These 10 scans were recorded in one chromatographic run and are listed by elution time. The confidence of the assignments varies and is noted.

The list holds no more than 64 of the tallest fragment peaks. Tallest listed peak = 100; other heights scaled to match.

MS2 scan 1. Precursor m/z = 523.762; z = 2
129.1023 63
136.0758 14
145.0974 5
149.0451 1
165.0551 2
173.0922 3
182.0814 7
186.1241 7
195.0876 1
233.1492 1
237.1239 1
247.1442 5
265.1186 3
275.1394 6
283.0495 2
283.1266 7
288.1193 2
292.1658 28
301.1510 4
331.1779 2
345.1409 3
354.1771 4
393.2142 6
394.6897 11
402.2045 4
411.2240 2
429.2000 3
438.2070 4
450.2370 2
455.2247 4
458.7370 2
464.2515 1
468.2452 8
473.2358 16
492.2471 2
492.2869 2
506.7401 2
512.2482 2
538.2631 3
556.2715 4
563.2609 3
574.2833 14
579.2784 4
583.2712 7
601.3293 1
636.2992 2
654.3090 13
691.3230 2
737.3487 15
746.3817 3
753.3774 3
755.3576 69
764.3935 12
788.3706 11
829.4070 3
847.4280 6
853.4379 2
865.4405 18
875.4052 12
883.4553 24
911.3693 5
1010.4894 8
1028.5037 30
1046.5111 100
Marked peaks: 182.08 y1, 283.13 y2, 411.22 y3, 468.25 y4, 583.27 y5, 654.31 y6, 755.36 y7, 883.46 y8, 292.17 b2, 393.21 b3, 464.25 b4, 579.28 b5, 636.30 b6, 764.39 b7, 865.44 b8, 265.12 y2-H2O, 450.24 y4-H2O, 737.35 y7-H2O, 275.14 b2-NH3, 746.38 b7-H2O, 847.43 b8-H2O, 1046.51 parent, 186.12 GK internal, 288.12 TAD internal, 301.15 DGK internal, 345.14 TADG internal, 136.08 immonium Y
Rank 1: YKTADGKTY (99%)
Probable second peptide in the scan: TASPQQREM, 2+, precursor 524.25. Ions: 173.09 b2, 563.26 y4, 691.32 y5, 788.37 y6, 875.41 y7

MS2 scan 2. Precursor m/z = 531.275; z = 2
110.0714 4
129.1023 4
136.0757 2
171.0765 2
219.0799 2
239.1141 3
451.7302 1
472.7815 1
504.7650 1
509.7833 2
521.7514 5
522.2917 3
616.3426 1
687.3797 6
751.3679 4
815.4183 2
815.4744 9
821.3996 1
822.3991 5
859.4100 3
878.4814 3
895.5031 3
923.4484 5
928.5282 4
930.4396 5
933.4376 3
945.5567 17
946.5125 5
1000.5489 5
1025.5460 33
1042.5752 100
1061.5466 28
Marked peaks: 616.34 y5, 687.38 y6, 815.47 y7, 946.51 y8, 859.41 b7, 930.44 b8, 219.08 a2, 1061.55 parent
Rank 1: DMKARQEAL (90%)

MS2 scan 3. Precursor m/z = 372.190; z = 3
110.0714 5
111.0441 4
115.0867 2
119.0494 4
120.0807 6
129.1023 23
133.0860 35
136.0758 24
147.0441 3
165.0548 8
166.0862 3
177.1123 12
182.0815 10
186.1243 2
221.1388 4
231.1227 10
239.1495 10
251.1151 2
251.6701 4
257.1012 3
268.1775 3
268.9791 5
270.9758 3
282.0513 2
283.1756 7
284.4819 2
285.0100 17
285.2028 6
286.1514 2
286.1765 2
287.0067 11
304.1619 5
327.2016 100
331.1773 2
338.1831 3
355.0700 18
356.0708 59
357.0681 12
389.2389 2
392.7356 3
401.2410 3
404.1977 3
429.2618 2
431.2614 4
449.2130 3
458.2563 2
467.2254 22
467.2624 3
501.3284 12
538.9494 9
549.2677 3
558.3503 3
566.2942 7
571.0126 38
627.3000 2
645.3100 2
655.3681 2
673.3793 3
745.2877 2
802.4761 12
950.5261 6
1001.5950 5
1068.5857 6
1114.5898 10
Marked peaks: 182.08 y1, 338.18 y2, 467.23 y3, 566.29 y4, 186.12 b2, 549.27 b5, 449.21 y3-H2O, 331.18 b3-H2O, 136.08 immonium Y
Rank 1: GKYEAVERY (90%)

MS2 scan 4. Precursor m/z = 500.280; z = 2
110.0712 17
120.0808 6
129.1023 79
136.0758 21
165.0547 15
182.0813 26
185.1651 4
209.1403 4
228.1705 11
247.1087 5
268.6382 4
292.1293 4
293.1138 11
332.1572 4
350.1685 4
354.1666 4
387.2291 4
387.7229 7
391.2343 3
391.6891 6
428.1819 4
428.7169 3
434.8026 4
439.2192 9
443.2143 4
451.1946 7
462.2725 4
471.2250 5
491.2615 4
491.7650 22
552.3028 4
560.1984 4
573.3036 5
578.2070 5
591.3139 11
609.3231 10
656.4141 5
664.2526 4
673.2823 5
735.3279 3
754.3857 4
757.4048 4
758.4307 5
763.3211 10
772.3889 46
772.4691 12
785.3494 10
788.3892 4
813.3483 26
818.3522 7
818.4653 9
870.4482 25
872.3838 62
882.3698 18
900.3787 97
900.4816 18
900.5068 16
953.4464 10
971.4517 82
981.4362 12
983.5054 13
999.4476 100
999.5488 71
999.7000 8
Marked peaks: 182.08 y1, 439.22 y3, 552.30 y4, 609.32 y5, 772.39 y6, 900.48 y7, 228.17 b2, 391.23 b3, 293.11 y2-H2O, 591.31 y5-H2O, 491.77 parent-NH3++, 999.55 parent, 462.27 KYGI internal, 136.08 immonium Y
Rank 1: VKYGIKEY (99%)

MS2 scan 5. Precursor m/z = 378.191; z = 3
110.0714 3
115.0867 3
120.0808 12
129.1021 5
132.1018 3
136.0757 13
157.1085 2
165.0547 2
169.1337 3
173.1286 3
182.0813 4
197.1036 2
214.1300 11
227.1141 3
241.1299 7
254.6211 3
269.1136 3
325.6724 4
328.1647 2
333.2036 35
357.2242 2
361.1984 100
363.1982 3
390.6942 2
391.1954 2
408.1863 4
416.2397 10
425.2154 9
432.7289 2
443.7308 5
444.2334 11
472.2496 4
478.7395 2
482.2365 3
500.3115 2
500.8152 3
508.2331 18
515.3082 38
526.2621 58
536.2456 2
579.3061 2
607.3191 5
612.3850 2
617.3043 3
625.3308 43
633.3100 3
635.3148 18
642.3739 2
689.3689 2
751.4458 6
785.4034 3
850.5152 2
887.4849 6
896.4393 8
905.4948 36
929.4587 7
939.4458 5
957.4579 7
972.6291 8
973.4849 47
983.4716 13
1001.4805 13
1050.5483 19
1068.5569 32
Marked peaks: 182.08 y1, 269.11 y2, 425.22 y3, 526.26 y4, 625.33 y5, 214.13 b2, 361.20 b3, 508.23 b4, 254.62 b4++, 432.73 b7++, 408.19 y3-NH3, 607.32 y5-H2O, 197.10 b2-NH3, 444.23 b4-CH4SO, 887.48 b8-CH4SO, 333.20 a3, 357.22 VTR internal, 120.08 immonium F, 136.08 immonium Y
Rank 1: RGFM(ox)VTRSY (99%)

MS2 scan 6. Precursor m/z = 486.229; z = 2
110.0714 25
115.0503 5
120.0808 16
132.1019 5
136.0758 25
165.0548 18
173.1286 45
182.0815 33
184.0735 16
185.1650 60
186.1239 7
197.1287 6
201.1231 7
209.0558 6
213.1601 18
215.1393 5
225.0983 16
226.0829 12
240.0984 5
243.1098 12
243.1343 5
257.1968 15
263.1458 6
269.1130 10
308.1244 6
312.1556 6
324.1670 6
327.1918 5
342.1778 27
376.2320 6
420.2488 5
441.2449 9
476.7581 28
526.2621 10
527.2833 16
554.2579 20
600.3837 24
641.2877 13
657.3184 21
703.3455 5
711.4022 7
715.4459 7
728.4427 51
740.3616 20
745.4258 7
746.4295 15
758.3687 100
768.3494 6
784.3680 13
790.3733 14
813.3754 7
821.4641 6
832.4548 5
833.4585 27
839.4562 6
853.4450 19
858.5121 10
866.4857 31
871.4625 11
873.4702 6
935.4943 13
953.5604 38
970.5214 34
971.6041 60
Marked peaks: 182.08 y1, 269.11 y2, 186.12 b2, 703.35 b7, 790.37 b8, 308.12 y3-H2O, 136.08 immonium Y
Rank 1: GKISEMGSY (55%); or GKTPGDFSY (35%)
Probable second peptide in the scan: VLTSEVHSV, 2+, precursor 485.76. Ions: 213.16 b2, 342.18 y3, 441.24 y4, 657.32 y6, 758.37 y7, 853.45 b8

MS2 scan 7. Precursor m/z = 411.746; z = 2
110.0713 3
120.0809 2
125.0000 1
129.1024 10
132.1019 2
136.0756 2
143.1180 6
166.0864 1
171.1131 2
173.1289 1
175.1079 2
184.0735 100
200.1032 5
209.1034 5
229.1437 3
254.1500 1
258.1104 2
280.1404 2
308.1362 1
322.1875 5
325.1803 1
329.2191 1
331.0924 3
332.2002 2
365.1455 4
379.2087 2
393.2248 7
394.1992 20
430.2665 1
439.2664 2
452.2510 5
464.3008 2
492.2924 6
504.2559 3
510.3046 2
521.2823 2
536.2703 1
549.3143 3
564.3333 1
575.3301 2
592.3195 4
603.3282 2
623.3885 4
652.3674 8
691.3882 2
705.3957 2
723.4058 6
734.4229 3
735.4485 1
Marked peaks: 132.10 y1, 439.27 y4, 510.30 y5, 623.39 y6, 200.10 b2, 521.28 b5, 592.32 b6, 691.39 b7, 734.42 y7-NH3, 504.26 b5-NH3, 110.07 immonium H
Rank 1: AQLAHAVL (90%)

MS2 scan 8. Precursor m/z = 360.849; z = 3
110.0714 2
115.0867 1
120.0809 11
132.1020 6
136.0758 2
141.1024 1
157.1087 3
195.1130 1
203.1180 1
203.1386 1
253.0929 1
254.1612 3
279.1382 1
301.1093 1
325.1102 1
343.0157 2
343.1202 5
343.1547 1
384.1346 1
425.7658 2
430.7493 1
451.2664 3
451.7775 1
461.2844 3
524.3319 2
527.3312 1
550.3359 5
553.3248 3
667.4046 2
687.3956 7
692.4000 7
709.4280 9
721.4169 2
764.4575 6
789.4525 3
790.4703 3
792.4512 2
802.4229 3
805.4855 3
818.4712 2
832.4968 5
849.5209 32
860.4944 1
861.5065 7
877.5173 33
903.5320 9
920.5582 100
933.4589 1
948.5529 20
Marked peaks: 451.27 y3, 550.34 y4, 687.40 y5, 802.42 y6, 933.46 y7, 110.07 immonium H, 120.08 immonium F, 136.08 immonium Y
Rank 1: FMDHVLRY (90%)
Probable second peptide in the scan: RPWLRPAAL, 3+, precursor 360.55. Ions: 132.10 y1, 203.14 y2, 254.16 b2, 527.33 y5, 553.32 b4, 709.43 b5, 877.52 b7, 948.55 b8

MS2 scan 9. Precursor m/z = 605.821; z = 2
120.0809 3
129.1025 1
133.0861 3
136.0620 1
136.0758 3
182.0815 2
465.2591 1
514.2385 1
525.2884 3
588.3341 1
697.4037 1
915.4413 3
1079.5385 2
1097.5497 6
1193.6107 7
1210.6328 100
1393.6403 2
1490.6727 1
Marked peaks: 697.40 y5, 514.24 b4, 1079.54 b8, 915.44 b7-NH3, 1210.63 parent, 120.08 immonium F, 136.08 immonium Y
Rank 1: NRQDRYVFL (90%)

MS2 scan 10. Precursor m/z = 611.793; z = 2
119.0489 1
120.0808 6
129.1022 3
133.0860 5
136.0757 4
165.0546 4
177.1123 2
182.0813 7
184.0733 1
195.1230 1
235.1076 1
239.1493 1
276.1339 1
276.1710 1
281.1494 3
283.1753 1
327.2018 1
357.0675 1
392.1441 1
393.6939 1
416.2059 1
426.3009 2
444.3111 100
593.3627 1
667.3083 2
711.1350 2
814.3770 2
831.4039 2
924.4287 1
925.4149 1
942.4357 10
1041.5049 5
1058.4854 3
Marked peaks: 182.08 y1, 281.15 y2, 276.17 b2, 667.31 b5, 814.38 b6, 942.44 b7, 1041.50 b8, 1058.49 y8-NH3, 924.43 b7-H2O, 925.41 b7-NH3, 392.14 FED internal, 120.08 immonium F, 136.08 immonium Y
Rank 1: FKFEDFQVY (99%)

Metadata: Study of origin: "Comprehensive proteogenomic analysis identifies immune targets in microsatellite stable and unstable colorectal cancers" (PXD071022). Organism: Homo sapiens. Sample details: material: primary tumor tissue (colon); clinical group: colorectal adenocarcinoma; extract: HLA class I peptides (W6/32 immunoprecipitation). Measurement was carried out with no protease digestion. The mass spectrometer used for acquisition was Orbitrap Ascend.